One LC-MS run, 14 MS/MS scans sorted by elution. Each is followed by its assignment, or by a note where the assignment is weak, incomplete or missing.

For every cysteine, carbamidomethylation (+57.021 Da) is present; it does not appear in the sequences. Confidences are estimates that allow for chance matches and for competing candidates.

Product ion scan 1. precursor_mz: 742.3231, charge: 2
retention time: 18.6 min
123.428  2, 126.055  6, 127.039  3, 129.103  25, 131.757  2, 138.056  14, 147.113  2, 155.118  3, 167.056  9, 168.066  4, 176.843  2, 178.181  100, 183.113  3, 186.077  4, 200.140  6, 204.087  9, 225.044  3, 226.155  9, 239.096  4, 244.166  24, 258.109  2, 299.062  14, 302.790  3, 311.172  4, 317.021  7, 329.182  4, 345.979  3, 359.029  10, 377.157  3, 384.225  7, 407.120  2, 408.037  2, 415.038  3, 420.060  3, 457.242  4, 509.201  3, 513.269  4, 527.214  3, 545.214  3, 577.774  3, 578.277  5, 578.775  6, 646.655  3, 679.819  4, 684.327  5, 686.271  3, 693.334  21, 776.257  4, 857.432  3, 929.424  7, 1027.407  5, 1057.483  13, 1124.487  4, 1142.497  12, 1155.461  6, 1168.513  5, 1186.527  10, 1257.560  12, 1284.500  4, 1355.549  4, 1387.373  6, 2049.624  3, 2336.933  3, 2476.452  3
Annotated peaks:
y1 147.113
y2 244.166
y9 1027.407
y11 1155.461
y12 1284.500
y13 1355.549
b2 200.140
b3 329.182
b5 457.242
y1-H2O 129.103
y2-H2O 226.155
y4-H3PO4 384.225
y5-H3PO4 513.269
y9-H3PO4 929.424
y11-H3PO4 1057.483
y12-H3PO4 1186.527
y13-H3PO4 1257.560
b2-NH3 183.113
b3-H2O 311.172
b12-H3PO4 1142.497
parent-H3PO4++ 693.334
AEG internal 258.109
Call: KAEGAGTEEEGT[Phospho]PK [0.95]
Monoisotopic mass: 1482.6239 Da
Mass error: +5.2 ppm

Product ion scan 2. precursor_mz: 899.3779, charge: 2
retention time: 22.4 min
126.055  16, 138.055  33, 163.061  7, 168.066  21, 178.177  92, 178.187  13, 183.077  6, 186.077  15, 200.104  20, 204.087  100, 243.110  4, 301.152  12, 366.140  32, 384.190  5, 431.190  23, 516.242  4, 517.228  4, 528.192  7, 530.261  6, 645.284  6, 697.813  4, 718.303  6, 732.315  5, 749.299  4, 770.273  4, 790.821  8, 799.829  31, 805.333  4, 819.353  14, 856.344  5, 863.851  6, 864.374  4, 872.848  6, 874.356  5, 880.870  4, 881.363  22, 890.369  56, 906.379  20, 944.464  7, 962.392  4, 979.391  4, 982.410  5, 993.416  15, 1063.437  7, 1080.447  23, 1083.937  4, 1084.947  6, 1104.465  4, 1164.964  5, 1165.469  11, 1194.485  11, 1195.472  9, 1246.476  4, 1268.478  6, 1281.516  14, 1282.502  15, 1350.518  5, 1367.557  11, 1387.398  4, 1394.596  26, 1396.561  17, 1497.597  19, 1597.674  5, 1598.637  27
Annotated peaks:
y2 243.110
y4 431.190
y5 530.261
y6 645.284
y7 732.315
y8 819.353
y9 906.379
y10 993.416
y11 1080.447
y12 1195.472
y13 1282.502
y14 1396.561
y15 1497.597
y15++ 749.299
y16 1598.637
y16++ 799.829
y17++ 863.851
b2 200.104
b3 301.152
b5 516.242
b7 718.303
b8 805.333
b10 979.391
b13 1268.478
b14 1367.557
y16-H2O++ 790.821
b2-NH3 183.077
b4-H2O 384.190
b9-H2O 874.356
b14-NH3 1350.518
parent-H2O++ 890.369
Call: AQTTNSN[Deamidated]SSSSSDVSTHS [0.55] / AQTTN[Deamidated]SNSSSSSDVSTHS [0.45]

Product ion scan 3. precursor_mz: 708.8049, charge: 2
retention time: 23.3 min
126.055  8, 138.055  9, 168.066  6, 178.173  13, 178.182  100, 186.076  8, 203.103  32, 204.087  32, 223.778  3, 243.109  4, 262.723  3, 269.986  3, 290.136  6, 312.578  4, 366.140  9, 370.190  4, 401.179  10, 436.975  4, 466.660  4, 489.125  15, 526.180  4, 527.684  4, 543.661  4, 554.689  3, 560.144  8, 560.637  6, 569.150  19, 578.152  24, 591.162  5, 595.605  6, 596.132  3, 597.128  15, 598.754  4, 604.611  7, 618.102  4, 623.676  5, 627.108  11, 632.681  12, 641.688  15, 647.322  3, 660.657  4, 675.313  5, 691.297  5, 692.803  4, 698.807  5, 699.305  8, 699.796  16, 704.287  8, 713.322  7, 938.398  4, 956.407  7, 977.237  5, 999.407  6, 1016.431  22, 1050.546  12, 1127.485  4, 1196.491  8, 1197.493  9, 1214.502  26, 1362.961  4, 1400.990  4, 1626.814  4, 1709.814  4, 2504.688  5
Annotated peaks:
y2 203.103
y3 290.136
y7 704.287
y10 1016.431
b4 401.179
b7 713.322
b9 956.407
b12 1214.502
y10-NH3 999.407
b9-H2O 938.398
b12-H2O 1196.491
parent-H2O++ 699.796
b12-H2O isotope 1197.493
Call: GTQNPSQDQGNSPS [0.85] / another sequence or form [0.15]
Monoisotopic mass: 1415.5913 Da
Mass error: +2.8 ppm

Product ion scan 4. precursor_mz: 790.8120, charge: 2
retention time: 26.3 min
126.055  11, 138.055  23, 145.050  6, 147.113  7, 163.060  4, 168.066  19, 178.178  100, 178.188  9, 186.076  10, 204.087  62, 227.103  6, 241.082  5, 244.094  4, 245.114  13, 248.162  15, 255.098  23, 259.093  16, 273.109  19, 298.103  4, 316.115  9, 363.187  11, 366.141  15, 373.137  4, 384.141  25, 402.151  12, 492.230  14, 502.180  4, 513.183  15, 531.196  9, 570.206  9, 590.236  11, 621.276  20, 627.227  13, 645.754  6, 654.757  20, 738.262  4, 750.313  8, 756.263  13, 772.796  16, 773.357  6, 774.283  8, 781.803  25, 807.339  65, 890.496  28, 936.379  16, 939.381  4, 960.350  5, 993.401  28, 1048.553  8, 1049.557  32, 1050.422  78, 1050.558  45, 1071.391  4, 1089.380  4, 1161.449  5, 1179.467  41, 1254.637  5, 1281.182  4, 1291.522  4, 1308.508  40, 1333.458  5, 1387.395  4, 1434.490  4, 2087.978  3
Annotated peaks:
y1 147.113
y2 248.162
y3 363.187
y4 492.230
y5 621.276
y6 750.313
y7 807.339
y8 936.379
y9 993.401
y10 1050.422
y11 1179.467
y11++ 590.236
y12 1308.508
y12++ 654.757
b2 273.109
b3 402.151
b4 531.196
b7 774.283
b9 960.350
b10 1089.380
b12 1333.458
y11-H2O 1161.449
y12-H2O++ 645.754
b2-H2O 255.098
b3-H2O 384.141
b4-H2O 513.183
b5-H2O 570.206
b6-H2O 627.227
b7-H2O 756.263
a2 245.114
parent-H2O++ 781.803
EE-H2O internal 241.082
EGG internal 244.094
EE internal 259.093
EEG-H2O internal 298.103
EEG internal 316.115
EEGG internal 373.137
Call: E[Methyl]EEEGGEGEEEDTK [0.55] / EE[Methyl]EEGGEGEEEDTK [0.35]

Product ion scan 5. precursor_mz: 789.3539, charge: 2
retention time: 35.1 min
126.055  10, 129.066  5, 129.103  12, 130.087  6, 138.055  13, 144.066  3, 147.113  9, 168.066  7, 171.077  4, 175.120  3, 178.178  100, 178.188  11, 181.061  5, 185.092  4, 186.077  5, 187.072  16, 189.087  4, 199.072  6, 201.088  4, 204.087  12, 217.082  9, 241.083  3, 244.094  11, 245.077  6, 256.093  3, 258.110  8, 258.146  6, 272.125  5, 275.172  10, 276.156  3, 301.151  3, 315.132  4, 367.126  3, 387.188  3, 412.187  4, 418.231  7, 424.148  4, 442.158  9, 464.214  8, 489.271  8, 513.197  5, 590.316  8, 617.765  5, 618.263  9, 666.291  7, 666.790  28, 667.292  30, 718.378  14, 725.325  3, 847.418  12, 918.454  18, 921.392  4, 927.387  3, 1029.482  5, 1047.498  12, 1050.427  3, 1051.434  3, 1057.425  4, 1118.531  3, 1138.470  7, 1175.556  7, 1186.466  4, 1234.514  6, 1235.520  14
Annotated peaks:
y1 147.113
y3 275.172
y4 418.231
y5 489.271
y6 590.316
y8 718.378
y9 847.418
y10 918.454
y11 1047.498
y12 1118.531
y13 1175.556
b2 217.082
y1-H2O 129.103
y1-NH3 130.087
y3-NH3 258.146
y11-H2O 1029.482
b2-H2O 199.072
b3-H2O 256.093
b5-H2O 442.158
b6-H2O 513.197
a2 189.087
GEG internal 244.094
EGA internal 258.110
AEA internal 272.125
GATA internal 301.151
GEGA internal 315.132
ATAE[Methyl] internal 387.188
Call: ESGEGAEAEGATAE[Methyl]GAK [0.90]
Monoisotopic mass: 1576.6853 Da
Mass error: +5.1 ppm

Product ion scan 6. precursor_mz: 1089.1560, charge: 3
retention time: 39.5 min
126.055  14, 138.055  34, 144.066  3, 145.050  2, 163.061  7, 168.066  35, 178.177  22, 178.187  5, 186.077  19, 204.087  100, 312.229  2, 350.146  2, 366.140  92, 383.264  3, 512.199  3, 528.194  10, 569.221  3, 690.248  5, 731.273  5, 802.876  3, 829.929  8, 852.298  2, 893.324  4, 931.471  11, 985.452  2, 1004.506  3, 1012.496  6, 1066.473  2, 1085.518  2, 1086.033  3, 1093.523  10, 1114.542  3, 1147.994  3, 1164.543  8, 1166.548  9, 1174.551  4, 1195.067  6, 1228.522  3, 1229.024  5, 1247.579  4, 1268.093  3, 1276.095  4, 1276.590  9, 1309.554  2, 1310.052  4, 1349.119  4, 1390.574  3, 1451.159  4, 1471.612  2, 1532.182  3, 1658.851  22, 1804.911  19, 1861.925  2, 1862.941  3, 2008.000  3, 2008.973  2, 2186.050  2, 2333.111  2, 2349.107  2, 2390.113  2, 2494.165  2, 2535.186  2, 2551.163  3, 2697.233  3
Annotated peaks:
y20++ 1276.590
b13-NH3 1390.574
Call: PEPM[Oxidation]GNAEEPEIPYSYSREYNEYENIK with an M+1 precursor [0.45] / another sequence or form [0.55]

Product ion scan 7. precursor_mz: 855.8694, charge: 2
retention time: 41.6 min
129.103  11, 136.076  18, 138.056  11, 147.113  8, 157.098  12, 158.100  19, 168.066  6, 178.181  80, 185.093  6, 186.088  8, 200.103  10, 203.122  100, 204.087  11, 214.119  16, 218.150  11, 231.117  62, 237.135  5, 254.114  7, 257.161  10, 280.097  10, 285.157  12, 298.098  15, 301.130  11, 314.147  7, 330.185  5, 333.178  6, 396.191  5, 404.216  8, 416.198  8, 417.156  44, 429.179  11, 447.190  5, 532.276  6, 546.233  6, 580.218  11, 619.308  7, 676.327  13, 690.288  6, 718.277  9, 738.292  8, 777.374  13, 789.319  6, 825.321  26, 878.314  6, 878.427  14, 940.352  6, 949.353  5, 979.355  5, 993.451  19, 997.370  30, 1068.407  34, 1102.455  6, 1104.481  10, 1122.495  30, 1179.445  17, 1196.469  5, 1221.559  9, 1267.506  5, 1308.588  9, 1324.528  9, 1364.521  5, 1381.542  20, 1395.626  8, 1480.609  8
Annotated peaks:
y2 280.097
y3 417.156
y4 580.218
y6 738.292
y7 825.321
y8 940.352
y9 997.370
y10 1068.407
y11 1196.469
y12 1267.506
y13 1324.528
y14 1381.542
y15 1480.609
b2 231.117
b3 330.185
y9-H2O 979.355
y11-NH3 1179.445
y14-NH3 1364.521
a2 203.122
VG-CO internal 129.103
VG internal 157.098
GGA internal 186.088
AQ internal 200.103
VGG internal 214.119
VGGA internal 285.157
HC internal 298.098
YH internal 301.130
GGAQ internal 314.147
Y immonium 136.076
Call: MVVGGAQAGDSGTYHCT [0.99]
Monoisotopic mass: 1709.7138 Da
Mass error: +6.1 ppm

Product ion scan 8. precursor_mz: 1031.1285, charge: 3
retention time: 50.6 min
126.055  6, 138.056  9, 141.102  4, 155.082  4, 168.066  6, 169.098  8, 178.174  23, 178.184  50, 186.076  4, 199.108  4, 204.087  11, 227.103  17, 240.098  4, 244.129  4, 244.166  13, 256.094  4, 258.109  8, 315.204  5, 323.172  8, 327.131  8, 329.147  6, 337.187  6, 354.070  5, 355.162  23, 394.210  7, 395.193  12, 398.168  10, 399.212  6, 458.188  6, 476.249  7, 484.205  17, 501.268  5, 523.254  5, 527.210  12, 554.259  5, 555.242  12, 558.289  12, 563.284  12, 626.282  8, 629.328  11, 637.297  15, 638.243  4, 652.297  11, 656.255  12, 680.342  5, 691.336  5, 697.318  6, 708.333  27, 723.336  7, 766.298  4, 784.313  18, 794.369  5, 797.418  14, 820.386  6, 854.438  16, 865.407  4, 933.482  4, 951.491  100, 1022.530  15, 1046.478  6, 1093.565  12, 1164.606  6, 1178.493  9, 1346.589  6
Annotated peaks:
y2 244.166
y3 315.204
y5 501.268
y6 558.289
y7 629.328
y9 797.418
y9++ 399.212
y10 854.438
y11 951.491
y11++ 476.249
y12 1022.530
y13 1093.565
y14 1164.606
b3 354.070
y11-H2O 933.482
b3-H3PO4 256.094
b4-H3PO4 327.131
b5-H3PO4 398.168
b6-H3PO4 527.210
b7-H3PO4 656.255
b8-H3PO4 784.313
b12-H3PO4 1178.493
b14-H3PO4 1346.589
PA-CO internal 141.102
PG internal 155.082
PA internal 169.098
PE-CO internal 199.108
PE internal 227.103
EQ-H2O internal 240.098
EQ internal 258.109
APGP internal 323.172
QEA internal 329.147
PAPA internal 337.187
EQP internal 355.162
PGPAA internal 394.210
PEPA internal 395.193
AEEQ internal 458.188
EEQP internal 484.205
PAPEQ internal 523.254
PEQEA internal 555.242
PEPAPA internal 563.284
PEQEAA internal 626.282
PAPEQE internal 652.297
Call: S[Phospho]EGAAEEQPEPAPAPEQEAAAPGPAAGGEAPK [0.98]
Monoisotopic mass: 3090.3455 Da
Mass error: +5.9 ppm

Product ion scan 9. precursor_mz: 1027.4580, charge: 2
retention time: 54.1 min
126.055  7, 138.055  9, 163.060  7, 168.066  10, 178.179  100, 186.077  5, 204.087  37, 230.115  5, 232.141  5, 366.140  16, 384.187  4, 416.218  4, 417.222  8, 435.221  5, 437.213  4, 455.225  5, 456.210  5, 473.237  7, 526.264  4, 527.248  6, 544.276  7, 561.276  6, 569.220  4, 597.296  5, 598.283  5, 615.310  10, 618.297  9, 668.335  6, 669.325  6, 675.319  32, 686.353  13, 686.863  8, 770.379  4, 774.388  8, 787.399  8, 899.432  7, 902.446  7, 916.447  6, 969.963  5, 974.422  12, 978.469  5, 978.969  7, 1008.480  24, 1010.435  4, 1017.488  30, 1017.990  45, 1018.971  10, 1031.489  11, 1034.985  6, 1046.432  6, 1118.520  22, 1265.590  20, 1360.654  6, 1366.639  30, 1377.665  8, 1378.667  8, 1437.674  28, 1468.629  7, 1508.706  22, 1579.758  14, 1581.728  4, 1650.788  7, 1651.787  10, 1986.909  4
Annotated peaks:
y4 435.221
y9 1008.480
y13 1468.629
b9 1046.432
parent-H3PO4++ 978.469
parent-H3PO4++ isotope 978.969
Call: ENTQIDDTEPLS[Phospho]PVSNSK [0.40] / another sequence or form [0.60]

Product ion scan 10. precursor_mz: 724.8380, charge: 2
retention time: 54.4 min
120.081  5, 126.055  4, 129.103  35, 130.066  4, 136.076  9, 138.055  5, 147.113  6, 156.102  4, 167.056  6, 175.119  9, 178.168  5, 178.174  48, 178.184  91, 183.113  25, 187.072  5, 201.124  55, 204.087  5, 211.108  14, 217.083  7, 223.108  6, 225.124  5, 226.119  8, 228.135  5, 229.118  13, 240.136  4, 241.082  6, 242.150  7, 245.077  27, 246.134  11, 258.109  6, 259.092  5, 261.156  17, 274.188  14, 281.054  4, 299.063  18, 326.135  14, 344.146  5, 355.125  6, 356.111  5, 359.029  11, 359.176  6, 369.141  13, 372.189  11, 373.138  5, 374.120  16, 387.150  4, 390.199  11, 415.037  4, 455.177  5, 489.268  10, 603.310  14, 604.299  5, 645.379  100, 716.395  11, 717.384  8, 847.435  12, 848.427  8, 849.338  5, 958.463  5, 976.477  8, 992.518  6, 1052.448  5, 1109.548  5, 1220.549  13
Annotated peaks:
y1 147.113
y2 261.156
y3 390.199
y4 489.268
y5 603.310
y6 716.395
y7 847.435
y8 976.477
y10 1220.549
b2 229.118
b3 344.146
y1-H2O 129.103
y3-H2O 372.189
b2-H2O 211.108
b3-H2O 326.135
b4-H2O 455.177
a2 201.124
DEQ[Deamidated]-H2O internal 356.111
MLN internal 359.176
DEQ[Deamidated] internal 374.120
Call: EVDEQ[Deamidated]MLNVQ[Deamidated]NK [0.90]
Monoisotopic mass: 1447.6501 Da
Mass error: +7.8 ppm

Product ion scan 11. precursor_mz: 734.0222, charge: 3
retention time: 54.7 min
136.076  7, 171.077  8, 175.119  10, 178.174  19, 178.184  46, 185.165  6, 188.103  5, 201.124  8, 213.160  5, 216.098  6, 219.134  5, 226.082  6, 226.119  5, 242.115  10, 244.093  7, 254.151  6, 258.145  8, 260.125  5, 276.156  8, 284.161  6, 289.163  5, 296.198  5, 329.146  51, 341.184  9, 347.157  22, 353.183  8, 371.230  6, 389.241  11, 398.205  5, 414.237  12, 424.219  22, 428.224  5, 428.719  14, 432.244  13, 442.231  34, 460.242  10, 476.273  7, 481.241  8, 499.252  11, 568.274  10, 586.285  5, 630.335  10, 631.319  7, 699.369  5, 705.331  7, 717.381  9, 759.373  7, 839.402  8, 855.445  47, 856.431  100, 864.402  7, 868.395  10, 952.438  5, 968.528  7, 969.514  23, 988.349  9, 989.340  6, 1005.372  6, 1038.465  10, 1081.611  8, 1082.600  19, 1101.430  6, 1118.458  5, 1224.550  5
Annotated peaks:
y1 175.119
y2 289.163
y5 631.319
y6 759.373
y7 856.431
y7++ 428.719
y8 969.514
y9 1082.600
b2 216.098
b9 1005.372
b10 1118.458
y7-NH3 839.402
b9-NH3 988.349
b10-NH3 1101.430
a2 188.103
PQN[Deamidated]QV internal 568.274
Call: NTNDANSCQIIIPQN[Deamidated]QVNR [0.50] / NTNDANSCQIIIPQNQ[Deamidated]VNR [0.20] / NTNDANSCQIIIPQ[Deamidated]NQVNR [0.20]

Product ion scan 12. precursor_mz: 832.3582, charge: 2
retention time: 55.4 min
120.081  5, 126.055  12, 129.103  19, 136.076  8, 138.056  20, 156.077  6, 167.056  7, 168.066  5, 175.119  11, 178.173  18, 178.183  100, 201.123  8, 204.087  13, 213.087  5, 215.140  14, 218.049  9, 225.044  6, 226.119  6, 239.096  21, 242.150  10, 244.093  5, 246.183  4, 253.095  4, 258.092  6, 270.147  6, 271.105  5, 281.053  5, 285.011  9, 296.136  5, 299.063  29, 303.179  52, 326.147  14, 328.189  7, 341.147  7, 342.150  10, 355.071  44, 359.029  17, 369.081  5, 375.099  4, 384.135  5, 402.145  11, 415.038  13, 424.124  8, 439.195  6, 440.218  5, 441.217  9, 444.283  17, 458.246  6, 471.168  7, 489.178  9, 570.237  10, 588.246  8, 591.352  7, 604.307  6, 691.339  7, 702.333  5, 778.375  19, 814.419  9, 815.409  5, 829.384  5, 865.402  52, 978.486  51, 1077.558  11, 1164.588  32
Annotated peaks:
y1 175.119
y2 303.179
y5 604.307
y6 691.339
y7 778.375
y8 865.402
y9 978.486
y10 1077.558
y11 1164.588
b4 369.081
b4-H3PO4 271.105
b5-H3PO4 402.145
b6-H3PO4 489.178
b7-H3PO4 588.246
Call: S[Phospho]GSGMSVISSSSVDQR [0.55] / SGS[Phospho]GMSVISSSSVDQR [0.45]

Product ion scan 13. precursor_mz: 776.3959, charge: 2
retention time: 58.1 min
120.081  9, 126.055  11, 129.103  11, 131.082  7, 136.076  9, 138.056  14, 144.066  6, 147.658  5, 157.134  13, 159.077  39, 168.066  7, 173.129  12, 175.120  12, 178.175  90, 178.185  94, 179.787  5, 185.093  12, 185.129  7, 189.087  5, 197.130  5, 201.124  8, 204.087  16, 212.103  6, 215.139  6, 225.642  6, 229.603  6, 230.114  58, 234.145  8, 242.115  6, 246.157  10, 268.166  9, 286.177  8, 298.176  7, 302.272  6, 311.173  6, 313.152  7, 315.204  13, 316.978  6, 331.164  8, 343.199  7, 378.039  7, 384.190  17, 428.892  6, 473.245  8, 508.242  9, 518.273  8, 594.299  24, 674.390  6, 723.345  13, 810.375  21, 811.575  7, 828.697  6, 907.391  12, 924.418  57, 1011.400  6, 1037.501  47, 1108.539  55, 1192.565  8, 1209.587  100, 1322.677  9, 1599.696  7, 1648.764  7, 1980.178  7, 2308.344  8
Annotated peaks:
y1 175.120
y2 246.157
y5 594.299
y6 723.345
y7 810.375
y8 924.418
y9 1037.501
y10 1108.539
y11 1209.587
y12 1322.677
b2 159.077
b3 230.114
b4 343.199
y8-NH3 907.391
y11-NH3 1192.565
b3-H2O 212.103
a2 131.082
a4 315.204
AI-CO internal 157.134
AI internal 185.129
IT-H2O internal 197.130
IT internal 215.139
AIT-H2O internal 268.166
AIT internal 286.177
F immonium 120.081
Call: SAAITALNSESNFAR [0.99]
Monoisotopic mass: 1550.7689 Da
Mass error: +5.4 ppm

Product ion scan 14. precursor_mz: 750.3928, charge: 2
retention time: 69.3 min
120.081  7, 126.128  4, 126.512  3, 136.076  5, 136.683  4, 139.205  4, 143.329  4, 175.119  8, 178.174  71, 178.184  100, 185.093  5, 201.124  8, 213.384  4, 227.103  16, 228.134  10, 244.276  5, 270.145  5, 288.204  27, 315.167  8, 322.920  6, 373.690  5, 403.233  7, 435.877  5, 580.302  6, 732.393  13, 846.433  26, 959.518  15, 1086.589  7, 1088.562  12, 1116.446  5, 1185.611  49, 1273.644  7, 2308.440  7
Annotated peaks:
y1 175.119
y2 288.204
y3 403.233
y6 732.393
y7 846.433
y8 959.518
y9 1088.562
y10 1185.611
b3 228.134
b4 315.167
Call: GGLSPEINTLDDIR [0.99]
Monoisotopic mass: 1498.7627 Da
Mass error: +5.5 ppm

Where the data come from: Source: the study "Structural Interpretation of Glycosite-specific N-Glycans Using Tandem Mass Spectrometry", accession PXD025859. Experimental condition: organism: Mus musculus; material: brain; treatment: fucosidase. Protease: trypsin. Run on Orbitrap Fusion Lumos, fragmented with HCD.